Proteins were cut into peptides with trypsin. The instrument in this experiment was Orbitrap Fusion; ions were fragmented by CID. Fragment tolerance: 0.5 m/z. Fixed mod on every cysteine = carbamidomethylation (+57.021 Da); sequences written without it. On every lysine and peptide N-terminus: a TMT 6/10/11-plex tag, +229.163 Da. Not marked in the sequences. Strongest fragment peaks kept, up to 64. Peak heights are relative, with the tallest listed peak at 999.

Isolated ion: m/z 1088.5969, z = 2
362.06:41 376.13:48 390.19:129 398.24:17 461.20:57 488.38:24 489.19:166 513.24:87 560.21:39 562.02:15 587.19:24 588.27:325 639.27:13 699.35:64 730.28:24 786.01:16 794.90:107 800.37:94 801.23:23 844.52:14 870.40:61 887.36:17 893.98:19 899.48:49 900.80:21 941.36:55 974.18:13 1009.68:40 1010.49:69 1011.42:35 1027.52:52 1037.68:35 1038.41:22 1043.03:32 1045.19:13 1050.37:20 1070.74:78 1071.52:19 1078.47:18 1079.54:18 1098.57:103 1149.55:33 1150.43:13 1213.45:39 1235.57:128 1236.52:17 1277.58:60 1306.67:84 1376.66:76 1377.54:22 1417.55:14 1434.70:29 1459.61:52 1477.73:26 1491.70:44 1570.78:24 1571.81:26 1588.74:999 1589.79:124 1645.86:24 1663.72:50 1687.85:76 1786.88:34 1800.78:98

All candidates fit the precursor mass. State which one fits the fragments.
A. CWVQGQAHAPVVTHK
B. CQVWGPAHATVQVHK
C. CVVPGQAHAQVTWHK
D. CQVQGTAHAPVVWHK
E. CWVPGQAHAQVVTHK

Select C (CVVPGQAHAQVTWHK). Count of matched b and y ions: 9 for A, 10 for B, 31 for C, 11 for D and 11 for E.

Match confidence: confident, 99%
Explained peaks: 376.13 [y1], 513.24 [y2], 699.35 [y3], 800.37 [y4], 899.48 [y5], 1027.52 [y6], 1098.57 [y7], 1235.57 [y8], 1306.67 [y9], 1434.70 [y10], 1491.70 [y11], 1588.74 [y12], 794.90 [y12^2+], 1687.85 [y13], 1786.88 [y14], 390.19 [b1], 489.19 [b2], 588.27 [b3], 870.40 [b6], 941.36 [b7], 1078.47 [b8], 1149.55 [b9], 1277.58 [b10], 1376.66 [b11], 1477.73 [b12], 1663.72 [b13], 1800.78 [b14], 1010.49 [y6-NH3], 1570.78 [y12-H2O], 1571.81 [y12-NH3], 1459.61 [b12-H2O], 1645.86 [b13-H2O], 362.06 [a1], 461.20 [a2], 560.21 [a3], 801.23 [y4 iso1], 1011.42 [y6-NH3 iso1], 1150.43 [b9 iso1], 1236.52 [y8 iso1], 1377.54 [b11 iso1], 1589.79 [y12 iso1]